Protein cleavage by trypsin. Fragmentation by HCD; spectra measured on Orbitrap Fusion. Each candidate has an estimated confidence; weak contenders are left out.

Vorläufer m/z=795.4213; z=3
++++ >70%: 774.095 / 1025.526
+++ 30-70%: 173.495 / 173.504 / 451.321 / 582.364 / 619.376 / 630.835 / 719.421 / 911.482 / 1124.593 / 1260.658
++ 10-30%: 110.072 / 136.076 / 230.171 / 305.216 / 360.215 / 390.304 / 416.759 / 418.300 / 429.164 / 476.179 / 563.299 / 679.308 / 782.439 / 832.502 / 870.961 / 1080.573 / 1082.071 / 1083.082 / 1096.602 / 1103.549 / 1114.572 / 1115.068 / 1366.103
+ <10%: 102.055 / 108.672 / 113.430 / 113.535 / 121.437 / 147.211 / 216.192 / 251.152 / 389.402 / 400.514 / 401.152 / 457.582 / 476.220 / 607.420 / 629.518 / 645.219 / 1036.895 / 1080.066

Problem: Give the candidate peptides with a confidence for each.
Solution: (tmtpro)-ISGGYENVPTDDIHMK(tmtpro)
Certainty: confident

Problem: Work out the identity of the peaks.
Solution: 102.06 immonium E; 110.07 immonium H; 136.08 immonium Y; 251.15 internal-IH; 305.22 cleaved tag; 360.22 y3++; 390.30 a1+; 416.76 y4++; 418.30 b1+; 429.16 internal-PTDD; 451.32 y1+; 582.36 y2+; 619.38 b4+; 630.84 y8++; 679.31 internal-PTDDIH; 719.42 y3+; 782.44 b5+; 832.50 y4+; 911.48 b6+; 1025.53 b7+; 1096.60 a8+; 1124.59 b8+; 1260.66 y8+